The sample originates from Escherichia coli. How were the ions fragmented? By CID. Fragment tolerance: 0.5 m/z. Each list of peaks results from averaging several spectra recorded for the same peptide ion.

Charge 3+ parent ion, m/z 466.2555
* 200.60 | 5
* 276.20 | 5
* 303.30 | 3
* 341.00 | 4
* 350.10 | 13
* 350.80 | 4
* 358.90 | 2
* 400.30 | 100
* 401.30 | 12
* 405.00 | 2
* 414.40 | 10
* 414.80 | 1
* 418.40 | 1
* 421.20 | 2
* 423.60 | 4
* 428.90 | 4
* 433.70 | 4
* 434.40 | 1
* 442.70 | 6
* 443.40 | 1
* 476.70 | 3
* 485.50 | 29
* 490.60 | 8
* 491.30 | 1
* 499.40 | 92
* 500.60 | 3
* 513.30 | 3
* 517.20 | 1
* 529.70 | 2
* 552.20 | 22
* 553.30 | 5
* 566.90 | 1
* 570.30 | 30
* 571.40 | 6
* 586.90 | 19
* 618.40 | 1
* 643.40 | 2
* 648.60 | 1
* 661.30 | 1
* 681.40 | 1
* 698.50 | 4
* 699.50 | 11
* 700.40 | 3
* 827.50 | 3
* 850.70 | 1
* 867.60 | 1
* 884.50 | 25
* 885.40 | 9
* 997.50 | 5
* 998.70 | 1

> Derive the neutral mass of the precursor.
In daltons, 1395.745, from (m/z − 1.00728) × 3.

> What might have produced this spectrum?
HMLGLFQGIPGAR
Conf.: very high, 99%

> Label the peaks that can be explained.
y4	400.30
b9(2+)	499.40
y6	570.30
b8	884.50
b5	552.20
y7(2+) or b6(2+)	350.10
y4 iso1	401.30
b6	699.50
b7(2+)	414.40
b8 iso1	885.40
y6 iso1	571.40
b8(2+)	442.70
b5 iso1	553.30
b9	997.50
y4(2+)	200.60
y8(2+)	423.60
y7	698.50
b6 iso1	700.40
y3	303.30
y5	513.30
b7	827.50

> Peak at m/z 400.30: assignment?
m/z 400.30 is due to y4, that is, the last 4 residues (PGAR), charge 1+.

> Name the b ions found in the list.
b5, b6, b7, b8 and b9.

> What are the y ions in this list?
y3, y4, y5, y6, y7 and y8.